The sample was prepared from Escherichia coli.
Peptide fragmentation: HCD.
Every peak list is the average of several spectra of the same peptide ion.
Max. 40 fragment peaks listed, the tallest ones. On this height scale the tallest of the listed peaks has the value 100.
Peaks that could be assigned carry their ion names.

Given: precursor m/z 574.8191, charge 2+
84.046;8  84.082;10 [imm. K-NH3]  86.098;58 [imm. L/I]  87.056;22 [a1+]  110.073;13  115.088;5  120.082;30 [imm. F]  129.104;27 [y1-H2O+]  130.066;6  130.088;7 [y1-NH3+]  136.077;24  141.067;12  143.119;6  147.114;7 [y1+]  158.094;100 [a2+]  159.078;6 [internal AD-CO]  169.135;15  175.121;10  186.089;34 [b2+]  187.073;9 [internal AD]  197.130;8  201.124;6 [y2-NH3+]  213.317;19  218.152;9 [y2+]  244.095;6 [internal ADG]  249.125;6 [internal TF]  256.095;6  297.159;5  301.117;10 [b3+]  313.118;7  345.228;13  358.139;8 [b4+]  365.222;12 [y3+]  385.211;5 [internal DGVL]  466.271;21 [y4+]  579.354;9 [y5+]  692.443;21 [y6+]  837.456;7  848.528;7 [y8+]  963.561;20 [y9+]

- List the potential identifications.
  [+57.0215]-GADGVLITFAK
ID confidence: 99%